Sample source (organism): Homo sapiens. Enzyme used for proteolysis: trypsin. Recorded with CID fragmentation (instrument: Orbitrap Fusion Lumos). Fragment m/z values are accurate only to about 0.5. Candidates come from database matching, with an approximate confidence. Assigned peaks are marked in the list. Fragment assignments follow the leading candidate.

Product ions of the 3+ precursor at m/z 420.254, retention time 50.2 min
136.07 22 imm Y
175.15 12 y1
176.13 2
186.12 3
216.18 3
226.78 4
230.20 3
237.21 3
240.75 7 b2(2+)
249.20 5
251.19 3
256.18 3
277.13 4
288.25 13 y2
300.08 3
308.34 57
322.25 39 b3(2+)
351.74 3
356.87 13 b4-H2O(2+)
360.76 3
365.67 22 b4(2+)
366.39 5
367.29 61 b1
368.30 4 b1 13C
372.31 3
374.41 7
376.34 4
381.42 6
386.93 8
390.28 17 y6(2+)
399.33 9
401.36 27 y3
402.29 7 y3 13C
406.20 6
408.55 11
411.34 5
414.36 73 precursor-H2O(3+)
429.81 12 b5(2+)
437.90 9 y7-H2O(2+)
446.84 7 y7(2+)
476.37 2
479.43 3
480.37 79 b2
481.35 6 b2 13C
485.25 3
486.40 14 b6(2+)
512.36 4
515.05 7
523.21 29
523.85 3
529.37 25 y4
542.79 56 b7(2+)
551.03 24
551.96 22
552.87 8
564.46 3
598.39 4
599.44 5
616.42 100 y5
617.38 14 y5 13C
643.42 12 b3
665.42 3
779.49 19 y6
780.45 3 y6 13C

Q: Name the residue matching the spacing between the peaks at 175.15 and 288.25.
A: They sit 113.10 apart, and that matches leucine or isoleucine (L/I) (residue mass 113.08).

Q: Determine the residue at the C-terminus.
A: Arginine, symbol R.

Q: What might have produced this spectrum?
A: [TMT6plex]-HIYSQLLR (very high)

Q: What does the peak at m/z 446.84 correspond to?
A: m/z 446.84: y7(2+), the last 7 residues (IYSQLLR), charge 2+.

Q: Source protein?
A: Erythroid differentiation-related factor 1 (EDRF1, Q3B7T1), residues 1196 to 1203.

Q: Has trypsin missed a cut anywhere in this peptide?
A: No, none.